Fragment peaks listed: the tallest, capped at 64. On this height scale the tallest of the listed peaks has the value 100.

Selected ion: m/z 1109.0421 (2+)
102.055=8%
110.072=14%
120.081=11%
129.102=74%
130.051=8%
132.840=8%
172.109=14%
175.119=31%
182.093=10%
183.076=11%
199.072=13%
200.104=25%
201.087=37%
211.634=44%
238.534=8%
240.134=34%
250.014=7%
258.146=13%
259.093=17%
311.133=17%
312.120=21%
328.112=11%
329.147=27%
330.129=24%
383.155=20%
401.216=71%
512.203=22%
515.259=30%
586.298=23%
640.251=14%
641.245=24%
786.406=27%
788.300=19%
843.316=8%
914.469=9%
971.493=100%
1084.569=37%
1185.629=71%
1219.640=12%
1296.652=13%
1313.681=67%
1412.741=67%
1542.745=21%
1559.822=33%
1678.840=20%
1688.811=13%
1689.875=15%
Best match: QAEAEEFVQTLGQSLANPER
Match probability: 0.99
Error: -0.6 ppm
Bonds covered: 14 of 19
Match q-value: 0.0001
Taxon: Bacillus subtilis
Precursor neutral mass: 2216.070 Da
Order taken from the database: Q1-A2, A4-E6, S14-L15, P18-E19
Labelled peaks:
immonium E 102.055
immonium F 120.081
a2+ 172.109
y1+ 175.119
b2-H2O+ 182.093
b2-NH3+ 183.076
b2+ 200.104
int(AE) 201.087
int(EE) 259.093
b3-H2O+ 311.133
b3-NH3+ 312.120
b3+ 329.147
int(EAE) 330.129
b4-NH3+ 383.155
y3+ 401.216
b5-NH3+ 512.203
y4+ 515.259
y5+ 586.298
b6-H2O+ 640.251
b6-NH3+ 641.245
y7+ 786.406
b7-NH3+ 788.300
y8+ 914.469
y9+ 971.493
y10+ 1084.569
y11+ 1185.629
y12-NH3+ 1296.652
y12+ 1313.681
y13+ 1412.741
y14+ 1559.822

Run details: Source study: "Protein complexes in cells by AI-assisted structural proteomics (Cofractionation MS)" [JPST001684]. organism=Bacillus subtilis subsp. subtilis str. 168. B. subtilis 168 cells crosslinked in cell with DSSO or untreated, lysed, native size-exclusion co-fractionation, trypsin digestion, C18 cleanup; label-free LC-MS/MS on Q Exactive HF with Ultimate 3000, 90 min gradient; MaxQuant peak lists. The sample: strain: 168. The sample was digested using trypsin.